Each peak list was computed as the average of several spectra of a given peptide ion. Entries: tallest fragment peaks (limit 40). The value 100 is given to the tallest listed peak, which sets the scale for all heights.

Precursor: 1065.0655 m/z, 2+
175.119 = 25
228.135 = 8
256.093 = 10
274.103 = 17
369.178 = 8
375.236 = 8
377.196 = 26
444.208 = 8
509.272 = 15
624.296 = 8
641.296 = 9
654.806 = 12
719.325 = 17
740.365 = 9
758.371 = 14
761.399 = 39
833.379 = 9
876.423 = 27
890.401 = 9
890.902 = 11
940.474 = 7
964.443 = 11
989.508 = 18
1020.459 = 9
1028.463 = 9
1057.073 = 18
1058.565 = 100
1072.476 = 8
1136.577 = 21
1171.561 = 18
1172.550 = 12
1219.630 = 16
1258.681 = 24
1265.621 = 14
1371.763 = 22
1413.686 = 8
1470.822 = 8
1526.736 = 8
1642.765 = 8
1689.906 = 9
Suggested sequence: N[+0.9840]SGLASQVISLPPFQVDLSR, strong, 90%
Modifications: deamidation on N1; Calculated mass: 2128.1164 Da; Protein's organism: Escherichia coli; Stretches of unproven order: N1-A5, S6-Q7, S10-L11, P12-D17, L18-S19
Peak annotations: 1058.57: y9, 175.12: y1, 1258.68: y11, 1371.76: y12, 758.37: b8, 740.37: b8-H2O, 641.30: b7-H2O, 1470.82: y13, 444.21: b5, 375.24: y3, 940.47: b10-H2O

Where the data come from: The sample derives from Escherichia coli. Tandem mass spectra were obtained by HCD.